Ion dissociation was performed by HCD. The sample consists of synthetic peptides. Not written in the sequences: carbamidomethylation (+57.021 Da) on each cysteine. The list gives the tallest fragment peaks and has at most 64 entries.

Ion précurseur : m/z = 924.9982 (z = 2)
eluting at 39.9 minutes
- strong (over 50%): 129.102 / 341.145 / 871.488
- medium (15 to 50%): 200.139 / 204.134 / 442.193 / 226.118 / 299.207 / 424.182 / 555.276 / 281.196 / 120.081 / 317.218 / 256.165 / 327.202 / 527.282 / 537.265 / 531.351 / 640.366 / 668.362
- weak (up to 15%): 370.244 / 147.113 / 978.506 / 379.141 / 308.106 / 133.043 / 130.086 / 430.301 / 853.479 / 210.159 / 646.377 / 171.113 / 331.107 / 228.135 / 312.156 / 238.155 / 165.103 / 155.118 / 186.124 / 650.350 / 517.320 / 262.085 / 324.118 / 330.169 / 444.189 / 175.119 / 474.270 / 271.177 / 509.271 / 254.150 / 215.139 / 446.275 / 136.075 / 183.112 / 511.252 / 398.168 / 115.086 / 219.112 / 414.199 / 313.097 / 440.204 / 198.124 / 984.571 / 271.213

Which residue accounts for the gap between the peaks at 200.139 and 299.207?
For a gap of 99.068, the match is valine (V), with residue mass 99.068.

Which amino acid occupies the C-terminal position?
Lysine, K.

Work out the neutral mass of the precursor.
A neutral mass of 1847.982 Da follows from (m/z − 1.00728) × 2.

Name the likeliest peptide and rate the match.
AKVAFCTSIPQDTLLGK
Confidence: 0.99
Next best: none found

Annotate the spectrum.
F immonium = 120.081, y(1)-H2O = 129.102, y(1)-NH3 = 130.086, C(cam) immonium = 133.043, y(1) = 147.113, b(2)-NH3 = 183.112, y(2)-H2O = 186.124, b(2) = 200.139, y(2) = 204.134, a(3) = 271.213, b(3)-H2O = 281.196, b(3) = 299.207, y(3) = 317.218, PQD internal = 341.145, b(4) = 370.244, AFC internal = 379.141, y(4) = 430.301, PQDT internal = 442.193, KVAF internal = 446.275, y(5) = 531.351, PQDTL internal = 555.276, y(6) = 646.377, PQDTLL internal = 668.362, y(8)-H2O = 853.479, y(8) = 871.488, b(9) = 978.506, y(9) = 984.571

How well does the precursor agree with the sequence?
Theoretical m/z 924.9980; mass error +0.2 ppm.

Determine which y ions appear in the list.
y1, y2, y3, y4, y5, y6, y8 and y9.

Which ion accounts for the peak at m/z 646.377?
Peak m/z 646.377 -> y(6): the last 6 residues (DTLLGK), charge 1+.